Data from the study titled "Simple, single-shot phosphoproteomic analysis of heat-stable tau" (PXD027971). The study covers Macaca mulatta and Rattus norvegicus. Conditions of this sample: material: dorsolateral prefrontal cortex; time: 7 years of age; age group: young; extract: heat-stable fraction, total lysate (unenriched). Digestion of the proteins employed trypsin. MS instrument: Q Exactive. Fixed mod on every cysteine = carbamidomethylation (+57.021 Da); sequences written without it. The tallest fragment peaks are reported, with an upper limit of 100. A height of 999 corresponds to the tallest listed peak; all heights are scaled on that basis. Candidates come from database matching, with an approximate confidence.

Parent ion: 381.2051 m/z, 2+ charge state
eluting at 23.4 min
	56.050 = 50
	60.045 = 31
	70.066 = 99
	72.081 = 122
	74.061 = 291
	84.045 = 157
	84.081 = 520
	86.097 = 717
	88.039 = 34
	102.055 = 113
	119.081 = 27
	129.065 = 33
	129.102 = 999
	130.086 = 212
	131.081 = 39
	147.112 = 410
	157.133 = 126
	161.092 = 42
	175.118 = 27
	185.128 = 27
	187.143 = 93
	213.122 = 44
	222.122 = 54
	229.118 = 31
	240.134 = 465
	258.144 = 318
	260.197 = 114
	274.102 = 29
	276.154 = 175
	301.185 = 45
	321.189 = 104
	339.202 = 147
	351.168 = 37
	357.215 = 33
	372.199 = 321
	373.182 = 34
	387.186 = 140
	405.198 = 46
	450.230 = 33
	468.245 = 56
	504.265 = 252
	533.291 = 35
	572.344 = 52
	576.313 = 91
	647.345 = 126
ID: SGLVEEK
Certainty: 0.90
Runners-up: nothing close
Mods: none
Mass error: -1.4 ppm
Explained intensity: 76%
Bonds covered: 4 of 6
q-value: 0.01
Taxon: Macaca mulatta
Assignments: a1 = 60.045 | imm V = 72.081 | imm E-H2O = 84.045 | imm K-NH3 = 84.081 | imm L/I = 86.097 | imm E = 102.055 | y1-H2O = 129.102 | y1-NH3 = 130.086 | y1 = 147.112 | internal VE = 229.118 | b3-H2O = 240.134 | b3 = 258.144 | y2 = 276.154 | b4-H2O = 339.202 | b4 = 357.215 | precursor-H2O++ = 372.199 | y3-H2O = 387.186 | y3 = 405.198 | b5-H2O = 468.245 | y4 = 504.265